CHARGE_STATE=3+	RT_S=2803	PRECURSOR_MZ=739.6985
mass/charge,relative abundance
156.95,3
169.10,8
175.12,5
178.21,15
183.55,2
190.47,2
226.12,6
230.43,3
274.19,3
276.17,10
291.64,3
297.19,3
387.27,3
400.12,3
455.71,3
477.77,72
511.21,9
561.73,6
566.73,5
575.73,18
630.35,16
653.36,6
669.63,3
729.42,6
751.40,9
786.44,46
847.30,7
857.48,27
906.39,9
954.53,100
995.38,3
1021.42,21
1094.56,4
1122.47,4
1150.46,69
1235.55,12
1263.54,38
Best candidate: [Carbamidomethyl]-VFSREDDDELPAGVNELVR [0.65]; or none of these [0.35]
Precursor neutral mass: 2216.074 Da
Fragment matches: {"169.10": "int(PA)", "175.12": "y1", "226.12": "int(PAG)", "274.19": "y2", "276.17": "a2", "387.27": "y3", "477.77": "y9 2+", "511.21": "b8 2+", "566.73": "b9-H2O 2+", "575.73": "b9 2+", "630.35": "y5", "729.42": "y6", "786.44": "y7", "857.48": "y8", "906.39": "b7", "954.53": "y9", "1021.42": "b8", "1122.47": "a9", "1150.46": "b9", "1235.55": "a10", "1263.54": "b10"}

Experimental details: Species of origin: Mycolicibacterium smegmatis. Conditions of this sample: material: cells; genotype: CarD-FLAG; treatment: anhydrotetracycline induction; dose: 1 ng/mL anhydrotetracycline; time: exponential phase (6 h); medium: Middlebrook 7H9 with 0.2% glycerol and 0.05% Tween 80; extract: anti-FLAG immunoprecipitation eluate. Digestion protease: trypsin. Instrument and fragmentation method: Orbitrap Fusion Lumos, HCD.